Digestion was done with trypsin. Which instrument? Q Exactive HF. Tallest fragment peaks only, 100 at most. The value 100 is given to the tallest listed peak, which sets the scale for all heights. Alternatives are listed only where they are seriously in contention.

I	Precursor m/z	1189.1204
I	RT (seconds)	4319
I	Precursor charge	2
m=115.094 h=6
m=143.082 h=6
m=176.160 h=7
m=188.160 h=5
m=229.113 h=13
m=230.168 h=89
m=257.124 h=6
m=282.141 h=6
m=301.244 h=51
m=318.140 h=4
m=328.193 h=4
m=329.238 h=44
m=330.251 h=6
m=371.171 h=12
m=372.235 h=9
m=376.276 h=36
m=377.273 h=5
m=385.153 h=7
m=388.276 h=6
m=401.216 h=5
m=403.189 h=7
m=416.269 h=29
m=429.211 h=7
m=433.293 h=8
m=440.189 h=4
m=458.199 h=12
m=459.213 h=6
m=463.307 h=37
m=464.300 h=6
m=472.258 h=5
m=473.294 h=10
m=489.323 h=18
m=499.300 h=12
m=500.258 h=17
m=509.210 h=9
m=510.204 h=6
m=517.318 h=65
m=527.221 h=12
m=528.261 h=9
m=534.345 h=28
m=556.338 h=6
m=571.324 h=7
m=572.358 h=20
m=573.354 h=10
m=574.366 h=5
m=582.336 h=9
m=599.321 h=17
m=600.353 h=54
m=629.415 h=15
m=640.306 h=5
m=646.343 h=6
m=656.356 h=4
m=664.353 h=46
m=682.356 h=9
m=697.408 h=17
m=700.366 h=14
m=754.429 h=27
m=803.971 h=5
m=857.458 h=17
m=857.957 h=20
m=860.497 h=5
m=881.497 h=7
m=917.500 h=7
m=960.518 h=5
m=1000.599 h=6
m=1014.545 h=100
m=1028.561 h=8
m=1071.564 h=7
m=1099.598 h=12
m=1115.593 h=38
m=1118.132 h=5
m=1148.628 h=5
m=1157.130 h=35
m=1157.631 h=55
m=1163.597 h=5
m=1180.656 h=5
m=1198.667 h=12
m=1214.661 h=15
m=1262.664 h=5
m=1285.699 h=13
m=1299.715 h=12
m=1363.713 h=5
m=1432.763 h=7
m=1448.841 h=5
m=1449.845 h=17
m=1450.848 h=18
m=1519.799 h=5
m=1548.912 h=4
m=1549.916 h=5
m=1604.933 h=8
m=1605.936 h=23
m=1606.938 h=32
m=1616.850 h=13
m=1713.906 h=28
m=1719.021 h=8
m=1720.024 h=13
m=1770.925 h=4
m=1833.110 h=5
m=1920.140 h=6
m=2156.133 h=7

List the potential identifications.
(tmt)-VSTM(ox)PPSFAVTPYGYASK(tmt)
Estimated probability: 0.99

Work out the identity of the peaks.
230.168 cleaved tag, 301.244 a1, 329.238 b1, 376.276 y1, 388.276 a2, 416.269 b2, 429.211 internal PPSF, 463.307 y2, 489.323 a3, 517.318 b3, 534.345 y3, 599.321 y9-17^2, 600.353 b4-64, 646.343 b4-18, 664.353 b4, 697.408 y4, 754.429 y5, 857.458 y14^2, 857.957 y14^2 iso1, 881.497 b7-64, 917.500 y6, 1014.545 y7, 1028.561 b8-64, 1099.598 b9-64, 1115.593 y8, 1157.130 prec-64^2, 1157.631 prec-64^2 iso1, 1163.597 b9, 1198.667 b10-64, 1214.661 y9, 1262.664 b10, 1285.699 y10, 1299.715 b11-64, 1363.713 b11, 1432.763 y11, 1519.799 y12, 1616.850 y13, 1713.906 y14

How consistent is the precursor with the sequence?
Using the theoretical m/z of 1189.1293, one obtains an error of -7.5 ppm.

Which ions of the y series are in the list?
y1, y2, y3, y4, y5, y6, y7, y8, y9, y10, y11, y12, y13 and y14.

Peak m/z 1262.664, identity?
That's b10 at m/z 1262.664, in other words the first 10 residues (VSTMPPSFAV), charge 1+.